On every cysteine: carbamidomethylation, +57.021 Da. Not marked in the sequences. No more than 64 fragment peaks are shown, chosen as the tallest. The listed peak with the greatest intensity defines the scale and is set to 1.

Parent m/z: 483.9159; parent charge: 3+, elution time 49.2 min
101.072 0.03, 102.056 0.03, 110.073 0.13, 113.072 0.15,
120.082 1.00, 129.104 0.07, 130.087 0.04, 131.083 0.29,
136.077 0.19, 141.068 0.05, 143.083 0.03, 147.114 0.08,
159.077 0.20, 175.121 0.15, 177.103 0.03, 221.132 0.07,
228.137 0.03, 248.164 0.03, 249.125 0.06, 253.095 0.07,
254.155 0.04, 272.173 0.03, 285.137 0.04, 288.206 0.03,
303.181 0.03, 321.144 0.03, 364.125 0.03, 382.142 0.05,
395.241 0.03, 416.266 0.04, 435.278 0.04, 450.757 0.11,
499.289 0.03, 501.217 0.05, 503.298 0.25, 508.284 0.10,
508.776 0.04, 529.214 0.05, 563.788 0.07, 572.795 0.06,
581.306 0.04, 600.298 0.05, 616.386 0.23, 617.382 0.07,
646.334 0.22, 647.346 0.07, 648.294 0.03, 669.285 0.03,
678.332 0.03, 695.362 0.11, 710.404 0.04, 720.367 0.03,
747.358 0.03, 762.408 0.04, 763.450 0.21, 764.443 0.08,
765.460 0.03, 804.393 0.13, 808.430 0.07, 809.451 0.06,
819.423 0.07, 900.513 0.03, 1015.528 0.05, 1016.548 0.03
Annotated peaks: y1 +R = 175.121, y2 +Q = 303.181, y3 +L = 416.266, y4 +S = 503.298, y5 +L = 616.386, y6 +F = 763.450, y7 +H = 900.513, y7^2 = 450.757, y8 +D = 1015.528, y9^2 +E = 572.795, y10^2 +F = 646.334, b2 +GT = 159.077, y9-H2O^2 = 563.788, b2-H2O = 141.068, a2 = 131.083, int. TF-CO = 221.132, int. TF = 249.125, int. DH = 253.095, int. HF = 285.137, int. EDH-H2O = 364.125, int. EDH = 382.142, imm Q = 101.072, imm E = 102.056, imm H = 110.073, imm F = 120.082
Candidate peptides:
- GTFEDHFLSLQR (0.99)
PTMs: none
Elemental formula: C65H96N18O20
Mass error: +14.5 ppm
Share of listed intensity explained: 62%
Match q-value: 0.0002
Residues the ladder does not order: G1-T2

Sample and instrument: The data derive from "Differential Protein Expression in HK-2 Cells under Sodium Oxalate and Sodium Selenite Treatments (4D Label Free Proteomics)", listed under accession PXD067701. Sample: Homo sapiens. Recorded for this sample: strain: HK-2; material: cells; treatment: sodium oxalate. Proteins were subjected to digestion with trypsin. Fragmentation: HCD; instrument: Q Exactive.